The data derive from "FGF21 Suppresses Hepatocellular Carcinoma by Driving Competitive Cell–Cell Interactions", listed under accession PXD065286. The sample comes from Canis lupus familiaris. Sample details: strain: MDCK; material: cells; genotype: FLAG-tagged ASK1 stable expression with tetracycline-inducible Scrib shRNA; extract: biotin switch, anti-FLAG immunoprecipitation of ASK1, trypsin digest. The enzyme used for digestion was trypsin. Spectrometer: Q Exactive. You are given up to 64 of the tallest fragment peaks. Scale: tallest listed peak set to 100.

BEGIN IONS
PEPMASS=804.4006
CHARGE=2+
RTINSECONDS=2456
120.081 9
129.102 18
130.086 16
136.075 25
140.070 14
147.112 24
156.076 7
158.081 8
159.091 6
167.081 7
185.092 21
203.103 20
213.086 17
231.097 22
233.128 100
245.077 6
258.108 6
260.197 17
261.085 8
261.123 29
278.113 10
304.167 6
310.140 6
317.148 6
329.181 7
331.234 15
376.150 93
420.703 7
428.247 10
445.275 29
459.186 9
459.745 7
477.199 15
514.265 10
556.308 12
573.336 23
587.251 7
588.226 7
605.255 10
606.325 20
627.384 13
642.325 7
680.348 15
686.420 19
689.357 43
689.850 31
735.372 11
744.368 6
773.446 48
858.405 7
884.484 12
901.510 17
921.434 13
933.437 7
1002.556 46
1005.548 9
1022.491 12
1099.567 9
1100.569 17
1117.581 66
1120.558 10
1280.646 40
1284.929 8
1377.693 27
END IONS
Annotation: y1 +K at 147.11, y2 +L at 260.20, y3 +A at 331.23, y4 +N at 445.28, y5 +Q at 573.34, y6 +L at 686.42, y7 +S at 773.45, y8 +Q at 901.51, y9 +T at 1002.56, y10 +D at 1117.58, y11 +Y at 1280.65, y12 +P at 1377.69, y12++ at 689.36, b2 +ET at 231.10, y1-H2O at 129.10, y1-NH3 at 130.09, y4-NH3 at 428.25, y5-NH3 at 556.31, y8-NH3 at 884.48, y10-H2O at 1099.57, y10-NH3 at 1100.57, y12-H2O++ at 680.35, b2-H2O at 213.09, b3-H2O at 310.14, b5-H2O at 588.23, a2 at 203.10, internal-PY-CO at 233.13, internal-PY at 261.12, internal-QSL at 329.18, internal-PYD at 376.15, internal-TPYD at 477.20, internal-PYDTQ at 605.26, immonium Y at 136.08
Ranked matches:
#1 ETPYDTQSLQNALK	99%
Calculated monoisotopic mass: 1606.7839 Da
Mass error: +1.7 ppm
Explained intensity: 74%
Bond coverage: 12 of 13
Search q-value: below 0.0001
Neutral mass: 1606.787 Da